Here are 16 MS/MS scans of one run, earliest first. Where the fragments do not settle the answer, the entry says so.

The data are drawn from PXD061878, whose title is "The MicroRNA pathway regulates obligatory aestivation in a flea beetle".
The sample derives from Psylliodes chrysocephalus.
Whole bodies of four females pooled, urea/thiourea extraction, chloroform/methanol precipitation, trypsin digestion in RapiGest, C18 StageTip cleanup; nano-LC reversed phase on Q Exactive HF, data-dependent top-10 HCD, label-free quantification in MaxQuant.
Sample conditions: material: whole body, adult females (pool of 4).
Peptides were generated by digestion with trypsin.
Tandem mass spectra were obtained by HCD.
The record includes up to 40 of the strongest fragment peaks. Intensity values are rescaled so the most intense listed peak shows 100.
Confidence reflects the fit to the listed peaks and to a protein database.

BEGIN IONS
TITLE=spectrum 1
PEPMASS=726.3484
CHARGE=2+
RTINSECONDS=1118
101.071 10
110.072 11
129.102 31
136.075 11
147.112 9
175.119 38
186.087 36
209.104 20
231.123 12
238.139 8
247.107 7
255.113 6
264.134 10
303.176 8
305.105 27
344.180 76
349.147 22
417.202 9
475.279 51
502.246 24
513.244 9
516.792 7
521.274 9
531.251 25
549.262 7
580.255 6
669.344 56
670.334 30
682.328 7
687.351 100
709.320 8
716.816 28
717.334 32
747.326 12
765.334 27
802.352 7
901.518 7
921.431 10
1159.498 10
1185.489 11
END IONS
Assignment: GQYSLTDPDGSRR
Certainty: very likely, 85%
Not ruled out: none in contention
Explained intensity: 66% | Measured neutral mass: 1450.682 Da | Order not fixed by the main ion series: G1-Q2, S4-L5, T6-D7, P8-D9, G10-R12
Peaks accounted for: 101.071 Imm-Q; 136.075 Imm-Y; 175.119 y1; 186.087 b2; 344.180 y6^2; 349.147 b3; 475.279 y4; 513.244 int PDGSR; 521.274 a5; 531.251 b5-18; 549.262 b5; 669.344 y6-18; 670.334 y6-17; 687.351 y6; 717.334 precursor-18^2; 747.326 b7-18; 765.334 b7

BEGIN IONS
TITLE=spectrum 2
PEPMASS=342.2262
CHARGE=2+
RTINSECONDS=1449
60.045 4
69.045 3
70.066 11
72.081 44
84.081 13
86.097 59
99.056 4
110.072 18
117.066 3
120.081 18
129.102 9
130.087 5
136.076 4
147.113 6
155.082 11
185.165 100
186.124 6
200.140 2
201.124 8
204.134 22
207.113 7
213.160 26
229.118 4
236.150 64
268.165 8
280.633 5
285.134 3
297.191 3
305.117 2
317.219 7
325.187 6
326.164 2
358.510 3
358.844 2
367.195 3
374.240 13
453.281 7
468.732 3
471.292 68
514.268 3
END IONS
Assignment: VLPGLGK
Certainty: likely, 80%
Not ruled out: none in contention
Measured neutral mass: 682.438 Da
Peaks accounted for: 70.066 Imm-P; 72.081 Imm-V; 84.081 Imm-K-17; 86.097 Imm-L/I; 129.102 y1-18; 130.087 y1-17; 147.113 y1; 155.082 int PG; 185.165 a2; 186.124 y2-18; 204.134 y2; 213.160 b2; 236.150 y5^2; 268.165 int LPG; 317.219 y3; 325.187 int PGLG; 374.240 y4; 471.292 y5

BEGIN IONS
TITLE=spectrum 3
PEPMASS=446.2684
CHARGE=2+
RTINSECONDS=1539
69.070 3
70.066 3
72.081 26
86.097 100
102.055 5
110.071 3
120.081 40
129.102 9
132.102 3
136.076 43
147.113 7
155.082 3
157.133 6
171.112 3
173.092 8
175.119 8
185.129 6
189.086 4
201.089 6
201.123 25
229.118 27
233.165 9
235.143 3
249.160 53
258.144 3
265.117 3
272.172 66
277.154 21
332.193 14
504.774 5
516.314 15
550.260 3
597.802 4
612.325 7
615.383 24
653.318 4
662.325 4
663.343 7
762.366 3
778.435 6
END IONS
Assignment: LYLIGGAGK
Certainty: toss-up, 55%
Not ruled out: none in contention
Measured neutral mass: 890.522 Da
Peaks accounted for: 86.097 Imm-L/I; 129.102 y1-18; 136.076 Imm-Y; 147.113 y1; 171.112 int IG; 249.160 a2; 258.144 y3-17; 277.154 b2; 332.193 y4; 615.383 y7; 778.435 y8

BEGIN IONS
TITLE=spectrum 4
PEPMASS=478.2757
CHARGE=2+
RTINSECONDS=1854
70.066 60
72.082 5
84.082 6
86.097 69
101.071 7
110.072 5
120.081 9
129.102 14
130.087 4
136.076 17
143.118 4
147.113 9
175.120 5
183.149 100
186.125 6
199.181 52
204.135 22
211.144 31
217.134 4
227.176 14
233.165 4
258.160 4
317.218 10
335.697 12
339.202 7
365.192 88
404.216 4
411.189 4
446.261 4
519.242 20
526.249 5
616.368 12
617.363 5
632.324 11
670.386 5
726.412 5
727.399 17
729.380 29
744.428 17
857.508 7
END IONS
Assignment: LLPIDAEGK
Certainty: very likely, 95%
Not ruled out: none in contention
Explained intensity: 76% | Measured neutral mass: 954.537 Da | Order not fixed by the main ion series: A6-E7
Peaks accounted for: 70.066 Imm-P; 84.082 Imm-K-17; 86.097 Imm-L/I; 129.102 y1-18; 130.087 y1-17; 147.113 y1; 183.149 int LP-28; 186.125 y2-18; 199.181 a2; 204.135 y2; 211.144 int LP; 227.176 b2; 365.192 y7^2; 404.216 y4; 519.242 y5; 526.249 int PIDAE; 632.324 y6; 729.380 y7

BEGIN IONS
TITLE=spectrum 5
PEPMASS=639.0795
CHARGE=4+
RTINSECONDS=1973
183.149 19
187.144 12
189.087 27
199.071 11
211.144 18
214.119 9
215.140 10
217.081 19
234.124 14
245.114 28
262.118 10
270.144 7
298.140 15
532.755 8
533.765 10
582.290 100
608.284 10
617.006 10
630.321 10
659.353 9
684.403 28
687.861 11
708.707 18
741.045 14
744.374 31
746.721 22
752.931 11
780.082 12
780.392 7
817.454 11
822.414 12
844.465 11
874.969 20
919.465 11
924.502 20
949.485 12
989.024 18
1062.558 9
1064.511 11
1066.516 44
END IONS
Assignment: DTVNFEVDEHPRPQTTLEGLKK
Certainty: very likely, 90%
Not ruled out: none in contention
Explained intensity: 33% | Measured neutral mass: 2552.289 Da | Order not fixed by the main ion series: D1-T2, P11-K22
Peaks accounted for: 189.087 a2; 199.071 b2-18; 217.081 b2; 298.140 b3-18; 684.403 y12^2; 708.707 y18^3; 746.721 y19^3; 752.931 y13^2; 817.454 y14^2; 874.969 y15^2; 924.502 y16^2; 989.024 y17^2; 1062.558 y18^2

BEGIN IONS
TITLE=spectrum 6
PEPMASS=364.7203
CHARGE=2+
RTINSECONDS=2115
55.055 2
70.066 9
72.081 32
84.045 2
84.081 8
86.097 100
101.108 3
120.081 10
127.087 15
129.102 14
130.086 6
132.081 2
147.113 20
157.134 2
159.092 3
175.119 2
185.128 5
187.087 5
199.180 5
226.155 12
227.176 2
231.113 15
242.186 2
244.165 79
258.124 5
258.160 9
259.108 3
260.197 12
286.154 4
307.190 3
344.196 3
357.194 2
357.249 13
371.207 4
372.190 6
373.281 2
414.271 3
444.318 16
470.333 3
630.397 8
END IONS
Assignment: KADGPIK
Certainty: likely, 65%
Not ruled out: none in contention
Measured neutral mass: 727.426 Da
Peaks accounted for: 70.066 Imm-P; 84.081 Imm-K-17; 86.097 Imm-L/I; 101.108 a1; 129.102 y1-18; 130.086 y1-17; 147.113 y1; 242.186 y2-18; 260.197 y2; 357.249 y3; 372.190 b4; 414.271 y4

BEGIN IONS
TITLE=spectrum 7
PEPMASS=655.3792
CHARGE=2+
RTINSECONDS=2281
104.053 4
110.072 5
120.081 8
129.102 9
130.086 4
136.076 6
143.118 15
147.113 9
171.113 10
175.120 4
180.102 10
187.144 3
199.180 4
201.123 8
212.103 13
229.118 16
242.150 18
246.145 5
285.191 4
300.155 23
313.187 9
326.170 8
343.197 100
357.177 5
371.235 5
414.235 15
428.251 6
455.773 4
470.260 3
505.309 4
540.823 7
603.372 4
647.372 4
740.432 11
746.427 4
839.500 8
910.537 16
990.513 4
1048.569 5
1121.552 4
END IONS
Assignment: no peptide assigned
Measured neutral mass: 1308.744 Da

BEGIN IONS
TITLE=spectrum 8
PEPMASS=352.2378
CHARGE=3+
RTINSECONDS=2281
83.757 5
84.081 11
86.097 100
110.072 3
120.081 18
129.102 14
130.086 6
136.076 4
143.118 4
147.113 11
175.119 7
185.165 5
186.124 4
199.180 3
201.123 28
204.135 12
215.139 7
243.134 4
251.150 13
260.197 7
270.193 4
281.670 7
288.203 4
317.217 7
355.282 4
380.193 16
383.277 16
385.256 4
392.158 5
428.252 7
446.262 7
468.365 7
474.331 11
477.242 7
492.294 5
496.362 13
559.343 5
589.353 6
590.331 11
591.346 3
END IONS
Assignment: RILIIELGK
Certainty: near certain, 99%
Not ruled out: none in contention
Explained intensity: 57% | Measured neutral mass: 1053.692 Da | Order not fixed by the main ion series: R1-I2
Peaks accounted for: 84.081 Imm-K-17; 86.097 Imm-L/I; 129.102 y1-18; 130.086 y1-17; 147.113 y1; 186.124 y2-18; 204.135 y2; 215.139 int IE-28; 243.134 int IE; 270.193 b2; 317.217 y3; 355.282 a3; 383.277 b3; 428.252 y4-18; 446.262 y4; 468.365 a4; 496.362 b4; 559.343 y5

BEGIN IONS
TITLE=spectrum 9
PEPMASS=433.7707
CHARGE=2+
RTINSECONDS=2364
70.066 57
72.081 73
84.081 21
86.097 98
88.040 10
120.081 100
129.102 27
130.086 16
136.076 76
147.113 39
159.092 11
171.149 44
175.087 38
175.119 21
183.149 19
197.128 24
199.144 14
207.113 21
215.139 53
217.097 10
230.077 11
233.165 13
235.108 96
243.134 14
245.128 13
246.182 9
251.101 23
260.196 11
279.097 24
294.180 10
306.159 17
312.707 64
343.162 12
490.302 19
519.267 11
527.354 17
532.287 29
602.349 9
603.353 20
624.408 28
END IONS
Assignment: ELPPLGLK
Certainty: likely, 70%
Not ruled out: none in contention
Measured neutral mass: 865.527 Da
Peaks accounted for: 70.066 Imm-P; 84.081 Imm-K-17; 86.097 Imm-L/I; 129.102 y1-18; 130.086 y1-17; 147.113 y1; 215.139 a2; 243.134 b2; 260.196 y2; 312.707 y6^2; 527.354 y5; 624.408 y6

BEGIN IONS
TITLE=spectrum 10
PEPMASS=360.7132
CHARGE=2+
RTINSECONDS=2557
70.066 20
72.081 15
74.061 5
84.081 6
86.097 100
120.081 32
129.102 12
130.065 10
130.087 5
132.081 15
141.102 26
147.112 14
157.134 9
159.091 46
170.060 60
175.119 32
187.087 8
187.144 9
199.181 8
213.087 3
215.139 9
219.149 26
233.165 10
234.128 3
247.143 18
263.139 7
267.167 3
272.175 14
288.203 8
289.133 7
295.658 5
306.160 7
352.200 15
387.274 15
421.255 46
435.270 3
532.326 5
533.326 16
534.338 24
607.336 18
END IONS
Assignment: unknown
Measured neutral mass: 719.412 Da

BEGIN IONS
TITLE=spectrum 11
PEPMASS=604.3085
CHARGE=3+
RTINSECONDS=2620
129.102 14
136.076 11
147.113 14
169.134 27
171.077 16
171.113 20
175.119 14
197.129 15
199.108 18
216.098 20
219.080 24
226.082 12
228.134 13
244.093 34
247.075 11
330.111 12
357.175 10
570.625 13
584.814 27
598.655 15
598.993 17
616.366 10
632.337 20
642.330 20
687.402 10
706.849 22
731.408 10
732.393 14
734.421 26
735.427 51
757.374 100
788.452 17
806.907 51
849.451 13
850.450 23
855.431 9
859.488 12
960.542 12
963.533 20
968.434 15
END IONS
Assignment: TPVTEDSFGFLTANRR
Certainty: very likely, 90%
Not ruled out: none in contention
Explained intensity: 38% | Measured neutral mass: 1809.904 Da | Order not fixed by the main ion series: S7-R15
Peaks accounted for: 171.113 a2; 175.119 y1; 199.108 b2; 570.625 y15^3; 584.814 y10^2; 642.330 y11^2; 706.849 y12^2; 757.374 y13^2; 806.907 y14^2; 855.431 y15^2; 859.488 y7-18

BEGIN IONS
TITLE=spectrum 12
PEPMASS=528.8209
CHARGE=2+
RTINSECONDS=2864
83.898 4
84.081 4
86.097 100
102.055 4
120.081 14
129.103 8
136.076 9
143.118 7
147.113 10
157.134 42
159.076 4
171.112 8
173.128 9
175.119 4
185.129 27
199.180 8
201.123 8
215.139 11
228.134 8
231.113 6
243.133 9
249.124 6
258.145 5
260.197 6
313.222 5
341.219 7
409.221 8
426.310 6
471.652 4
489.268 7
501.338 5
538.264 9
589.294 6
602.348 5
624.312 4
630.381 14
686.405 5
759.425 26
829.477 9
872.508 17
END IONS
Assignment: SIGIPSEILK
Certainty: toss-up, 60%
Not ruled out: LAIQEIELK [long shot, 10%]
More than one peptide fits the precursor and some of the fragments.
Measured neutral mass: 1055.627 Da
Peaks accounted for under the best match: 84.081 Imm-K-17; 86.097 Imm-L/I; 102.055 Imm-E; 129.103 y1-18; 147.113 y1; 173.128 a2; 201.123 b2; 258.145 b3; 260.197 y2; 686.405 y6

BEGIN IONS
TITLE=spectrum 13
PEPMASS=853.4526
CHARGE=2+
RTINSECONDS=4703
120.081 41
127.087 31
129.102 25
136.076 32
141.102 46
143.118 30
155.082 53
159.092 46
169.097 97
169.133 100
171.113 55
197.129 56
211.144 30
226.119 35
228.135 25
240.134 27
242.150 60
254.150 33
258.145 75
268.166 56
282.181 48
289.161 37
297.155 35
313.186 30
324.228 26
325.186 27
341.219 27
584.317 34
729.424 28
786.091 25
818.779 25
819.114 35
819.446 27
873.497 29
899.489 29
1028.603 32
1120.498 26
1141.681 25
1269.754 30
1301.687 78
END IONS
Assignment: TGVFPDNFVVLIDNR
Certainty: likely, 75%
Not ruled out: none in contention
Measured neutral mass: 1704.891 Da
Peaks accounted for: 120.081 Imm-F; 240.134 b3-18; 258.145 b3; 289.161 y2; 729.424 y6; 1301.687 y11

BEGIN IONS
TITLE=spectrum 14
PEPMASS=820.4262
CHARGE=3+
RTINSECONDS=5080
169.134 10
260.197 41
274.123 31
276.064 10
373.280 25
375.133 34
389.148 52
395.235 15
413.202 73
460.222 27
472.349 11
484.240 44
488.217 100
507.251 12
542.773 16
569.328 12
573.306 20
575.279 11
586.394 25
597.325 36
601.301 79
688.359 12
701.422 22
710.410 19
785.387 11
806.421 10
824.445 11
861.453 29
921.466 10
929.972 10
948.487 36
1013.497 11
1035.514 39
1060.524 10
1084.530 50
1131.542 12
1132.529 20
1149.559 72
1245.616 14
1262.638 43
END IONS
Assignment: not identified
Measured neutral mass: 2458.257 Da

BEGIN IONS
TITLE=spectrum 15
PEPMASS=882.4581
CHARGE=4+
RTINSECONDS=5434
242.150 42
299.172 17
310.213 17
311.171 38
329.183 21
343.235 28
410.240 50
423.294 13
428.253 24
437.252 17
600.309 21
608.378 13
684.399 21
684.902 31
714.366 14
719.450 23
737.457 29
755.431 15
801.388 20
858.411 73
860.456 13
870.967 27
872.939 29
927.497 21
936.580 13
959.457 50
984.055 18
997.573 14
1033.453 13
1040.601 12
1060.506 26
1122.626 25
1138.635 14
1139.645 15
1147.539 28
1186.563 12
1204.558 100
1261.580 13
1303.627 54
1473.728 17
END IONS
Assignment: none found
Measured neutral mass: 3525.803 Da

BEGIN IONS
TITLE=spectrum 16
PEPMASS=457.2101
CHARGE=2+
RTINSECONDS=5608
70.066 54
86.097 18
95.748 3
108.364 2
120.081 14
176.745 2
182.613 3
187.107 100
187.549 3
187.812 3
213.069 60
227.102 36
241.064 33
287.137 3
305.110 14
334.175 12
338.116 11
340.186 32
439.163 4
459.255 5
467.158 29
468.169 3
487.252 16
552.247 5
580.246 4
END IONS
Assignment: unassigned
Measured neutral mass: 912.406 Da